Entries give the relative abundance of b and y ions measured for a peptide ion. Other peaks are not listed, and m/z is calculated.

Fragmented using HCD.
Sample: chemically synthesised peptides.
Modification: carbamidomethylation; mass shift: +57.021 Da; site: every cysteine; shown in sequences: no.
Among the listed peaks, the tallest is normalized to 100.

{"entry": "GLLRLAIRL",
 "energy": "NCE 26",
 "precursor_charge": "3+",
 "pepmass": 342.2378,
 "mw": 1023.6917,
 "data": [[171.113,4,"b2"],[288.203,1,"y2"],[371.258,40,"y6^2"],[401.287,5,"y3"],[427.800,100,"y7^2"],[440.298,2,"b4"],[472.324,4,"y4"],[484.342,2,"y8^2"],[585.408,6,"y5"]]}

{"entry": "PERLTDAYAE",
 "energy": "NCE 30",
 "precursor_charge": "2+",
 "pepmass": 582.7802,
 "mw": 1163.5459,
 "data": [[148.060,61,"y1"],[219.098,75,"y2"],[227.103,2,"b2"],[356.685,12,"b6^2"],[382.161,7,"y3"],[383.204,6,"b3"],[392.203,37,"b7^2"],[473.735,24,"b8^2"],[496.288,2,"b4"],[509.254,9,"b9^2"],[597.336,4,"b5"],[712.362,31,"b6"],[783.400,100,"b7"],[938.458,2,"y8"],[946.463,96,"b8"],[1017.500,34,"b9"],[1067.500,2,"y9"]]}

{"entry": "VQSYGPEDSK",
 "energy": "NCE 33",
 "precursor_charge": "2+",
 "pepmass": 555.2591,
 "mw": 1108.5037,
 "data": [[147.113,2,"y1"],[228.134,34,"b2"],[234.145,15,"y2"],[288.137,1,"y5^2"],[315.166,8,"b3"],[349.172,9,"y3"],[398.180,2,"y7^2"],[478.214,1,"y4"],[505.725,1,"y9^2"],[575.267,20,"y5"],[632.289,44,"y6"],[795.352,22,"y7"],[882.384,100,"y8"],[1010.443,3,"y9"]]}

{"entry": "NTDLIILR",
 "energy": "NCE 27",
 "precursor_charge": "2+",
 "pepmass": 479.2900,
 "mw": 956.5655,
 "data": [[175.119,20,"y1"],[216.098,38,"b2"],[288.203,12,"y2"],[331.125,13,"b3"],[401.287,48,"y3"],[422.269,3,"y7^2"],[444.209,9,"b4"],[514.371,58,"y4"],[557.293,2,"b5"],[627.455,43,"y5"],[742.482,100,"y6"],[843.530,8,"y7"]]}

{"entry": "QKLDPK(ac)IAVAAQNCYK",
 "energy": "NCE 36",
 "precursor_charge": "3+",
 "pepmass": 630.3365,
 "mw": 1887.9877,
 "data": [[147.113,39,"y1"],[310.176,13,"y2"],[370.245,5,"b3"],[376.719,33,"b6^2"],[433.261,21,"b7^2"],[468.779,23,"b8^2"],[470.207,39,"y3"],[485.272,22,"b4"],[518.313,6,"b9^2"],[582.325,28,"b5"],[584.250,41,"y4"],[712.308,20,"y5"],[752.430,55,"b6"],[783.345,70,"y6"],[854.383,100,"y7"],[865.514,5,"b7"],[936.551,9,"b8"],[953.451,39,"y8"],[1024.488,42,"y9"],[1137.572,6,"y10"]]}

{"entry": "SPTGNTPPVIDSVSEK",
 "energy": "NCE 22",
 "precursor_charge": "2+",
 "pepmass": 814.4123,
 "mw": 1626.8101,
 "data": [[147.113,4,"y1"],[185.092,5,"b2"],[276.155,2,"y2"],[286.140,5,"b3"],[343.161,5,"b4"],[363.187,9,"y3"],[457.204,16,"b5"],[535.790,8,"y10^2"],[549.288,9,"y5"],[558.252,59,"b6"],[655.305,2,"b7"],[664.315,7,"y6"],[722.370,11,"y14^2"],[770.896,10,"y15^2"],[777.399,7,"y7"],[851.426,5,"b9"],[964.510,4,"b10"],[973.520,7,"y9"],[1070.573,100,"y10"],[1079.537,5,"b11"],[1166.569,1,"b12"],[1171.620,17,"y11"],[1265.637,3,"b13"],[1285.663,7,"y12"],[1342.685,10,"y13"],[1443.733,4,"y14"],[1481.712,2,"b15"]]}

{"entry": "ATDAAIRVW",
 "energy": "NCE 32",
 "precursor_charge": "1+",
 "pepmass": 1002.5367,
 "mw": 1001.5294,
 "data": [[288.119,5,"b3"],[304.166,3,"y2"],[359.156,11,"b4"],[430.193,25,"b5"],[460.267,5,"y3"],[543.277,7,"b6"],[573.351,2,"y4"],[644.388,3,"y5"],[699.378,29,"b7"],[715.425,100,"y6"],[798.447,12,"b8"],[830.452,5,"y7"]]}

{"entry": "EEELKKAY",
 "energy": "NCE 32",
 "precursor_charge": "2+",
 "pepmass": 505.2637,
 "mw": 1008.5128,
 "data": [[182.081,100,"y1"],[253.118,29,"y2"],[259.092,37,"b2"],[311.700,12,"y5^2"],[376.221,11,"y6^2"],[379.208,2,"b6^2"],[381.213,66,"y3"],[388.135,19,"b3"],[414.727,28,"b7^2"],[440.742,22,"y7^2"],[501.219,3,"b4"],[509.308,66,"y4"],[622.392,38,"y5"],[629.314,3,"b5"],[751.435,37,"y6"],[757.409,10,"b6"],[828.446,34,"b7"],[880.477,7,"y7"]]}